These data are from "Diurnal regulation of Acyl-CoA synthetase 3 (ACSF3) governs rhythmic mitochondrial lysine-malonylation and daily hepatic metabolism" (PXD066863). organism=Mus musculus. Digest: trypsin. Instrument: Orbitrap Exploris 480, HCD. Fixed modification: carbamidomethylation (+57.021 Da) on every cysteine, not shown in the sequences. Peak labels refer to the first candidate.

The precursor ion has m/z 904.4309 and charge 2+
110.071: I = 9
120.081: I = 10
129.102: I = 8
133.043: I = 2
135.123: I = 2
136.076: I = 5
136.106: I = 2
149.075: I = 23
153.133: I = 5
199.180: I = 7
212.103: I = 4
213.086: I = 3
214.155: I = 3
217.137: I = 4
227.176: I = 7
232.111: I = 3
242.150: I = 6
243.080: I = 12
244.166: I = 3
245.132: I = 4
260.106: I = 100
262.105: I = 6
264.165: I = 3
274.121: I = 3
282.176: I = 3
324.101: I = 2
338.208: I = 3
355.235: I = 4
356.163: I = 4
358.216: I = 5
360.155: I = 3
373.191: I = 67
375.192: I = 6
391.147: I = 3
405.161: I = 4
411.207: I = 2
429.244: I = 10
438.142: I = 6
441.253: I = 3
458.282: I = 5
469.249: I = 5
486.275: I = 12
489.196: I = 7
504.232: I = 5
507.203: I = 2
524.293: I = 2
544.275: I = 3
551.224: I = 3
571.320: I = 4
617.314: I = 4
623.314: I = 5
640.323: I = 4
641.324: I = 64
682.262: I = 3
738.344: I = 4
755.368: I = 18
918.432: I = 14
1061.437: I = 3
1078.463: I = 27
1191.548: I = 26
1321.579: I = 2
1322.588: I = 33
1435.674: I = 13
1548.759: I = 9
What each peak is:
ion	m/z
y1	153.13
y2	282.18
y3	429.24
y4	544.28
y5	641.32
y6	755.37
y7	918.43
y8	1078.46
y9	1191.55
y10	1322.59
y11	1435.67
y12	1548.76
b2	260.11
b3	373.19
b4	486.28
b5	617.31
y1-H2O	135.12
y1-NH3	136.11
y2-H2O	264.17
y5-H2O	623.31
y6-NH3	738.34
y8-NH3	1061.44
b2-NH3	243.08
b3-NH3	356.16
b4-NH3	469.25
a2	232.11
a4	458.28
internal LI-CO	199.18
internal NP	212.10
internal PD	213.09
internal QL-CO	214.16
internal IM-CO	217.14
internal LI	227.18
internal QL	242.15
internal IM	245.13
internal LC	274.12
internal CY	324.10
internal QLI	355.24
internal LIM	358.22
internal PDF	360.16
internal MLC	405.16
internal CYN	438.14
internal PDFE	489.20
Imm-F	120.08
Imm-C(cam)	133.04
Imm-Y	136.08
Hits:
1. MQLIMLCYNPDFEK[Label:13C(6)]: 99%
Calculated monoisotopic mass: 1806.8450 Da; Cleavages seen: 12 of 13; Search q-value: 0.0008; Taxon: Mus musculus; Residues the ladder does not order: M1-Q2